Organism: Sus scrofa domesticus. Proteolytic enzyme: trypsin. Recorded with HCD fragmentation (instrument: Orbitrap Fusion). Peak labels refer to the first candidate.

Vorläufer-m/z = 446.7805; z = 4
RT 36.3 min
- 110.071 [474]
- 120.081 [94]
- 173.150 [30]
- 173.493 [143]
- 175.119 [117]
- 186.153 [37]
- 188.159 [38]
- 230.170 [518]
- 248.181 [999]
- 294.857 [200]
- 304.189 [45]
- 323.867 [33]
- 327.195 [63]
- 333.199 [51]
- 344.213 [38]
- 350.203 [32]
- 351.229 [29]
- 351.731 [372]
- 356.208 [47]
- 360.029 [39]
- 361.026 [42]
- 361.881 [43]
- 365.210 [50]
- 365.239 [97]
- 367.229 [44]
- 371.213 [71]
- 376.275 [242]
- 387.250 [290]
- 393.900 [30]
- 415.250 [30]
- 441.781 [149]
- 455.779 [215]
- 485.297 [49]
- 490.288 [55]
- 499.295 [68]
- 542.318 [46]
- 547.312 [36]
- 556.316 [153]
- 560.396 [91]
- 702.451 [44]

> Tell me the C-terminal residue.
Lysine, i.e. K.

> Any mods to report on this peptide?
Yes, it is modified: a TMT 6/10/11-plex tag on the N-terminus, a TMT 6/10/11-plex tag on K1 and a TMT 6/10/11-plex tag on K10.

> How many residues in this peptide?
Residue count: 10.

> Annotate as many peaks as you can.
{"110.071": "immonium H", "230.170": "tag ion", "304.189": "b4+++", "333.199": "b5+++", "351.731": "b2++", "371.213": "b6+++", "376.275": "y1", "387.250": "b3++", "455.779": "b4++", "490.288": "b5-H2O++", "499.295": "b5++", "547.312": "b6-H2O++", "556.316": "b6++", "560.396": "y3", "702.451": "b2"}

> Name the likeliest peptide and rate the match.
[+229.1629]-K[+229.1629]DAHSNLLAK[+229.1629] (high, 99%)

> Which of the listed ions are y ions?
y1 and y3.

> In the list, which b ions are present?
b2, b3, b4, b5 and b6.

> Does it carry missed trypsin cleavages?
The number of missed sites is 1: after K1.

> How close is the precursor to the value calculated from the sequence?
The m/z should be 446.7804 in theory, so the error is +0.2 ppm.